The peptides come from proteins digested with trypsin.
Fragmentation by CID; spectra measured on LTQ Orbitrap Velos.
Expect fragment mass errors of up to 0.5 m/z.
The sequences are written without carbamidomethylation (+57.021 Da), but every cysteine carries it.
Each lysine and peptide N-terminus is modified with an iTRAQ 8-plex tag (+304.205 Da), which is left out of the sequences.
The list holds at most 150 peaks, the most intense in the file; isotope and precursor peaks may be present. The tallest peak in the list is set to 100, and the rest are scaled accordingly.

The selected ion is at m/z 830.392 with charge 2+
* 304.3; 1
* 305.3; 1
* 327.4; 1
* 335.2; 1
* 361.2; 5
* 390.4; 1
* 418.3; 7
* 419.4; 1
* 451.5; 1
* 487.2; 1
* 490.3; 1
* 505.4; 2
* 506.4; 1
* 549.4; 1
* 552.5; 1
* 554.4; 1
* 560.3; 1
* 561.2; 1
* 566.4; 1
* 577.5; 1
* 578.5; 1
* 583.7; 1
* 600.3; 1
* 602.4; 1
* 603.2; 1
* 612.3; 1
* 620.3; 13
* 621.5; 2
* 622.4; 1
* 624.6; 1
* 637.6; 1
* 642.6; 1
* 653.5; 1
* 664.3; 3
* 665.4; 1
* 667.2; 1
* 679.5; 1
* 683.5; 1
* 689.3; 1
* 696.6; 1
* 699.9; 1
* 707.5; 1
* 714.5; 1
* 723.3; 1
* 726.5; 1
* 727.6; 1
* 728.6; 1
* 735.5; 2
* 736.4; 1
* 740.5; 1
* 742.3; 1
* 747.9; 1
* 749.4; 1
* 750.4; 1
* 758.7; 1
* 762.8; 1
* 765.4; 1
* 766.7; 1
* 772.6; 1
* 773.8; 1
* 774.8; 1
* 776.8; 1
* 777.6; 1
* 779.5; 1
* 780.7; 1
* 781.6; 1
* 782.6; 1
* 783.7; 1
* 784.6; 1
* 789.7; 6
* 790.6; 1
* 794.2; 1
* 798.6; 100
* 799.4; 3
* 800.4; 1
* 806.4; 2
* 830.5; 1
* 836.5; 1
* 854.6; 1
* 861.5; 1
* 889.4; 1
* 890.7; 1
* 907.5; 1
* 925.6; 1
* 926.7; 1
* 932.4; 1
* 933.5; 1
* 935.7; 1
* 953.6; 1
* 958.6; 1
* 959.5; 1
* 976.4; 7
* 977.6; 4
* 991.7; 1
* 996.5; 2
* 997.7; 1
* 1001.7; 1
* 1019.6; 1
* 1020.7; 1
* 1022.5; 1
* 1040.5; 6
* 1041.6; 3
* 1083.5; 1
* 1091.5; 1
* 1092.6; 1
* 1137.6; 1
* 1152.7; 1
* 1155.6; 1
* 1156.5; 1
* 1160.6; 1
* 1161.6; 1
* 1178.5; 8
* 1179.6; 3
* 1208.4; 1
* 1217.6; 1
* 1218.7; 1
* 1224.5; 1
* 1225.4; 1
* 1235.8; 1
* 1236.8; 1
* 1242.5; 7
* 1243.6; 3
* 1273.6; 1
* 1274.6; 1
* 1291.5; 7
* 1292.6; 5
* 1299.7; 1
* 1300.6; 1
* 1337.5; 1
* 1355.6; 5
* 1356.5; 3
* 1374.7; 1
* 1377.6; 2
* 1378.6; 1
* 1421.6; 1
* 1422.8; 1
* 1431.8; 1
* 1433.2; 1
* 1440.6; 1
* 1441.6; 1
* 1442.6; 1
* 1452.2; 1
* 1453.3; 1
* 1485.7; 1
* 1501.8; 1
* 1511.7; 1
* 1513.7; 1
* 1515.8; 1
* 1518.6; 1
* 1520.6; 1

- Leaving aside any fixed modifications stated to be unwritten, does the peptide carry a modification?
  Yes. Present: oxidation on M5.

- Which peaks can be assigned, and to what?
  361.2 y3; 664.3 y6; 1040.5 y10; 1242.5 y12; 418.3 b1; 620.3 b3; 419.4 b1+i; 621.5 b3+i; 665.4 y6+i; 1041.6 y10+i; 1243.6 y12+i

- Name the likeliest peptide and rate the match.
  LSDSM[Oxidation]AASSEGER, 0.99

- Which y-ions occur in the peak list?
  y3, y6, y10 and y12.

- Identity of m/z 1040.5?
  m/z 1040.5 is due to y10, that is, the last 10 residues (SMAASSEGER), charge 1+.

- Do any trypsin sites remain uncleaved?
  It has none.